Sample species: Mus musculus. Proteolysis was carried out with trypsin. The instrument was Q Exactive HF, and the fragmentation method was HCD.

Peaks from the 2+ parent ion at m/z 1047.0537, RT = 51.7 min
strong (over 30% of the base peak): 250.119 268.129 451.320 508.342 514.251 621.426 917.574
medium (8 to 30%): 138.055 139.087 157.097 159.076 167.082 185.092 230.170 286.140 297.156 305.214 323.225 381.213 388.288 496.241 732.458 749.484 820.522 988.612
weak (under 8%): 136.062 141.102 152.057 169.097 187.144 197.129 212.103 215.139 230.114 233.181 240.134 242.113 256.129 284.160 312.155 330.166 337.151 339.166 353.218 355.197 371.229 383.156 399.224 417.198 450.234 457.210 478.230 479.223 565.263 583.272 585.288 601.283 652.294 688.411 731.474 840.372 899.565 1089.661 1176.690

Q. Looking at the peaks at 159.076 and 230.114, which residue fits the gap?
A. The two peaks differ by 71.038; this matches alanine (A), residue mass 71.037.

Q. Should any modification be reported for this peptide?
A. Yes: a TMTpro tag on K19.

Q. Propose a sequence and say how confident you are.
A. SAAPSTLDSSSTAPAQLGK[TMTpro]
Match probability: 0.99

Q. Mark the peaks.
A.
m/z 141.10: internal-AP-28
m/z 157.10: internal-PS-28
m/z 159.08: b2
m/z 167.08: internal-PS-18
m/z 169.10: internal-AP
m/z 185.09: internal-PS
m/z 187.14: internal-TL-28
m/z 197.13: internal-TL-18
m/z 212.10: b3-18
m/z 215.14: internal-TL
m/z 230.11: b3
m/z 240.13: internal-AAP
m/z 256.13: internal-APS
m/z 268.13: internal-PST-18
m/z 286.14: internal-PST
m/z 297.16: internal-PAQ
m/z 305.21: tag ion
m/z 312.16: internal-TLD-18
m/z 330.17: internal-TLD
m/z 399.22: internal-PSTL
m/z 417.20: internal-STLD
m/z 451.32: y1
m/z 508.34: y2
m/z 514.25: internal-PSTLD
m/z 601.28: internal-PSTLDS
m/z 621.43: y3
m/z 731.47: y4-18
m/z 732.46: y4-17
m/z 749.48: y4
m/z 820.52: y5
m/z 917.57: y6
m/z 988.61: y7
m/z 1089.66: y8
m/z 1176.69: y9

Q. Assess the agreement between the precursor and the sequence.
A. Theoretical m/z 1047.0559; mass error -2.1 ppm.

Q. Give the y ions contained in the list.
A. y1, y2, y3, y4, y5, y6, y7, y8 and y9.